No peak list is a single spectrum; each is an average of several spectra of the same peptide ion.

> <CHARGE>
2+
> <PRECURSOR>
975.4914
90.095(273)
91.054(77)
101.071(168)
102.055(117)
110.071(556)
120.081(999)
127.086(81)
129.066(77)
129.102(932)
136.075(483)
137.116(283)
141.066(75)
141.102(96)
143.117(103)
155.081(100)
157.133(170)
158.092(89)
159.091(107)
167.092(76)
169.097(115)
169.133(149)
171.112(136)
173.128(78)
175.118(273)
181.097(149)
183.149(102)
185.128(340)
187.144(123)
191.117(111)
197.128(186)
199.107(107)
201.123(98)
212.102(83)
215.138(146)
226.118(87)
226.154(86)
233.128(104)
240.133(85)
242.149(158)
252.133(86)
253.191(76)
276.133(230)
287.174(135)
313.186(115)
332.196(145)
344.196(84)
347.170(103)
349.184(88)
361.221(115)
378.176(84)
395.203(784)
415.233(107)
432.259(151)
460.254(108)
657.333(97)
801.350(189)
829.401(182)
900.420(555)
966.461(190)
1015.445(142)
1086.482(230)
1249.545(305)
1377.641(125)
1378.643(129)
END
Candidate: LAFAGLKYADVGSFDYGR (confidence 0.99)
PTMs: none
Chemical formula: C91H132N22O26
Theoretical neutral mass: 1948.9683 Da
Matched intensity: 52%
Cleavages seen: 11 of 17
From protein: Outer membrane porin F (ompF, P02931)
Fragment assignments:
101.071 → int. AG-CO
120.081 → immonium F
129.066 → int. AG
136.075 → immonium Y
143.117 → int. GL-CO
157.133 → a2
158.092 → y1-NH3
171.112 → int. GL
175.118 → y1
185.128 → b2
242.149 → int. AGL
276.133 → int. FAG
332.196 → b3
347.170 → int. AFAG
378.176 → y3-NH3
395.203 → y3
432.259 → a5
460.254 → b5
801.350 → y7
900.420 → y8
1015.445 → y9
1086.482 → y10
1249.545 → y11
1377.641 → y12
1378.643 → y12 M+1

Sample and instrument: Origin (species): Escherichia coli. Fragmentation technique: HCD.